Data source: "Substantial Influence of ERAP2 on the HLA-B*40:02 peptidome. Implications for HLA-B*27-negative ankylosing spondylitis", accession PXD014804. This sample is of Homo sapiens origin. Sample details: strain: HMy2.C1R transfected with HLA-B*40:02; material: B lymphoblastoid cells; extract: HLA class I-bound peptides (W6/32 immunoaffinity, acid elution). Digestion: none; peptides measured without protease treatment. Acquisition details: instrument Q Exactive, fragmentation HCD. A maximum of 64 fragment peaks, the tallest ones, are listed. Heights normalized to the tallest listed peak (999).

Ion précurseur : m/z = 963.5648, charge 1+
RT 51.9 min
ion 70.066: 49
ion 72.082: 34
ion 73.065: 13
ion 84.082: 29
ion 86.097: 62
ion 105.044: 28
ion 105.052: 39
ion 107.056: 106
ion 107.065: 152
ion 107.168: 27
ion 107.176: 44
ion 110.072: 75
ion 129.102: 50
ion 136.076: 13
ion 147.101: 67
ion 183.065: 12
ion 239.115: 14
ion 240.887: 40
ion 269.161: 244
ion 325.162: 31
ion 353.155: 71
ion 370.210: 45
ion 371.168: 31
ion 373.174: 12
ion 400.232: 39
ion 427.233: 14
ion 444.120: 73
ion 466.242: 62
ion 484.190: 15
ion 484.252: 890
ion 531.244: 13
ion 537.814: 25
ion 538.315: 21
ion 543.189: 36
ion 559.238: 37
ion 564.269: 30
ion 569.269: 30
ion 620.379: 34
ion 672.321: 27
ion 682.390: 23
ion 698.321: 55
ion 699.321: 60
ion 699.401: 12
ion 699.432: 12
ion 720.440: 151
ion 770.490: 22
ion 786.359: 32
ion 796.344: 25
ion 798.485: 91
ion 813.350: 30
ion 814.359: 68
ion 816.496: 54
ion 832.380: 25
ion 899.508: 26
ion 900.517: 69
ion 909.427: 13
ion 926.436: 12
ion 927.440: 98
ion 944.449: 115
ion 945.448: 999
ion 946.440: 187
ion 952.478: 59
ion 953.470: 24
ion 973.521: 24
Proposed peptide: KDRVTVVF [high]
Mods: none | Theoretical neutral mass: 962.5549 Da | Precursor error: +2.7 ppm | Backbone bonds with an ion: 4 of 7 | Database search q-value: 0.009 | Neutral mass: 962.558 Da
What each peak is:
ion 70.066: 49 <?>
ion 72.082: 34 <imm V>
ion 73.065: 13 <?>
ion 84.082: 29 <imm K-NH3>
ion 86.097: 62 <?>
ion 105.044: 28 <?>
ion 105.052: 39 <?>
ion 107.056: 106 <?>
ion 107.065: 152 <?>
ion 107.168: 27 <?>
ion 107.176: 44 <?>
ion 110.072: 75 <?>
ion 129.102: 50 <?>
ion 136.076: 13 <?>
ion 147.101: 67 <?>
ion 183.065: 12 <?>
ion 239.115: 14 <?>
ion 240.887: 40 <?>
ion 269.161: 244 <?>
ion 325.162: 31 <?>
ion 353.155: 71 <?>
ion 370.210: 45 <?>
ion 371.168: 31 <?>
ion 373.174: 12 <?>
ion 400.232: 39 <b3>
ion 427.233: 14 <?>
ion 444.120: 73 <?>
ion 466.242: 62 <?>
ion 484.190: 15 <?>
ion 484.252: 890 <?>
ion 531.244: 13 <?>
ion 537.814: 25 <?>
ion 538.315: 21 <?>
ion 543.189: 36 <?>
ion 559.238: 37 <?>
ion 564.269: 30 <?>
ion 569.269: 30 <?>
ion 620.379: 34 <?>
ion 672.321: 27 <?>
ion 682.390: 23 <b6-NH3>
ion 698.321: 55 <?>
ion 699.321: 60 <?>
ion 699.401: 12 <b6>
ion 699.432: 12 <?>
ion 720.440: 151 <y6>
ion 770.490: 22 <a7>
ion 786.359: 32 <?>
ion 796.344: 25 <?>
ion 798.485: 91 <b7>
ion 813.350: 30 <?>
ion 814.359: 68 <?>
ion 816.496: 54 <?>
ion 832.380: 25 <?>
ion 899.508: 26 <?>
ion 900.517: 69 <?>
ion 909.427: 13 <?>
ion 926.436: 12 <?>
ion 927.440: 98 <?>
ion 944.449: 115 <?>
ion 945.448: 999 <?>
ion 946.440: 187 <?>
ion 952.478: 59 <?>
ion 953.470: 24 <?>
ion 973.521: 24 <?>